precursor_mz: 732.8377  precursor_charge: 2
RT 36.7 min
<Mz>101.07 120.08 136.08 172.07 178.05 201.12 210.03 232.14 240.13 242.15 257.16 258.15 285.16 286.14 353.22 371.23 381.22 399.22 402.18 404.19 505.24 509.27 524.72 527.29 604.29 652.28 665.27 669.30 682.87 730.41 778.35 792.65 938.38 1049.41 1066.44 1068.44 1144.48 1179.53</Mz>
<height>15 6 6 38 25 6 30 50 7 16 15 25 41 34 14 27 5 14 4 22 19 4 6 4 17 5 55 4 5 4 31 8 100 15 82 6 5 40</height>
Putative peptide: GNLLQC(+57.02)IC(+57.02)TGN(+0.98)GR with an M+1 precursor, low or GN(+0.98)LLQC(+57.02)IC(+57.02)TGN(+0.98)GR, very low
A deamidated peptide is hard to tell from a heavier isotope of the unmodified one.
Ion assignments, assuming the first:
- y8, 938.38
- y9, 1066.44
- y6, 665.27
- y2, 232.14
- b3, 285.16
- y10, 1179.53
- b2, 172.07
- y7, 778.35
- y4, 404.19
- y5, 505.24
- internal LQ, 242.15
- a3, 257.16
- Imm-Q, 101.07
- y9-NH3, 1049.41
- y9-H2O++, 524.72
- b4-NH3, 381.22
- b5-NH3, 509.27
- b6-NH3, 669.30

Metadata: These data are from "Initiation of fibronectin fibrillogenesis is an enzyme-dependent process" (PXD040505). The sample was sourced from Homo sapiens. The study asks whether fibronectin fibril formation starts with an enzyme-dependent step before force transmission, namely fibronectin oxidation by lysyl oxidase family members. Mass spectrometry was used to detect oxidation of lysine residues on fibronectin. Proteins were digested with trypsin. Which fragmentation method? HCD.